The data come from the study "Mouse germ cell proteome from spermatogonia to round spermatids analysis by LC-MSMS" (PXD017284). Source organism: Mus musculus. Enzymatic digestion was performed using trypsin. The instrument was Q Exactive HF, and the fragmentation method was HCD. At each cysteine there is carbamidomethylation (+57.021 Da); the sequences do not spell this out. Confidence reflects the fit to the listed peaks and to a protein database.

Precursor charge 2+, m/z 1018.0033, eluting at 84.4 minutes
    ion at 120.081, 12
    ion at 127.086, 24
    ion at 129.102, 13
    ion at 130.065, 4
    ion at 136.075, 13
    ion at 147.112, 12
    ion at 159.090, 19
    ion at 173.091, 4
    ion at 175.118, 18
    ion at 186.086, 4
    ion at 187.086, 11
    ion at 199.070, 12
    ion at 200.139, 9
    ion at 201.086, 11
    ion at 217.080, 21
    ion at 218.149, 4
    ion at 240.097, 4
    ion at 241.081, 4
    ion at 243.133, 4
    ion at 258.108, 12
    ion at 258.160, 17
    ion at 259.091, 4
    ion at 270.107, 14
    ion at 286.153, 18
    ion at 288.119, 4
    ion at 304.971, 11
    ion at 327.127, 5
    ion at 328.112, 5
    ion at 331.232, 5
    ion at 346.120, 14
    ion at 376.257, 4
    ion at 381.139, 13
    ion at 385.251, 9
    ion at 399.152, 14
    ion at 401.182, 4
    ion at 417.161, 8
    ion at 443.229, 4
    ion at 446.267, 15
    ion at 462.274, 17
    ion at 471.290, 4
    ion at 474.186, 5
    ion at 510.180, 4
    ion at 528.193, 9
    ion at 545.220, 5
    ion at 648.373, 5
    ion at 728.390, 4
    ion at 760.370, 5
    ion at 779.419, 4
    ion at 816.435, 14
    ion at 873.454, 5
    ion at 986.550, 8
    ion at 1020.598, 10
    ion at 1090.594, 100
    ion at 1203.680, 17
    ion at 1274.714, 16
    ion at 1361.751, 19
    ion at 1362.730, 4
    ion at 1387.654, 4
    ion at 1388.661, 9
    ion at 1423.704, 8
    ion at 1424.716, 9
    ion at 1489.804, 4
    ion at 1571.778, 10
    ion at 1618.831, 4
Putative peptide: EASEEQSALPTLMSVMLAK (99%)
Precursor mass error: -4.6 ppm
Cleavages seen: 14 of 18
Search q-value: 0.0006
Protein match: Serine/threonine-protein kinase tousled-like 2 (Tlk2, O55047)
Taxon: Mus musculus
Assigned peaks: y10 at 1090.594, internal SE at 217.080, y13 at 1361.751, y11 at 1203.680, y4 at 462.274, y12 at 1274.714, internal SEE at 346.120, b3-H2O at 270.107, b4-H2O at 399.152, y1-H2O at 129.102, internal SE-H2O at 199.070, internal EQ at 258.108, y1 at 147.112, b2 at 201.086, y2-H2O at 200.139, b5-H2O at 528.193, b4 at 417.161, y6 at 648.373, y3 at 331.232, internal SEE-H2O at 328.112, internal PTLM at 443.229, b13 at 1387.654, y2 at 218.149, internal EE at 259.091, internal EQ-H2O at 240.097, b3 at 288.119, y14 at 1489.804, a2 at 173.091, y15 at 1618.831, y7 at 779.419, internal EE-H2O at 241.081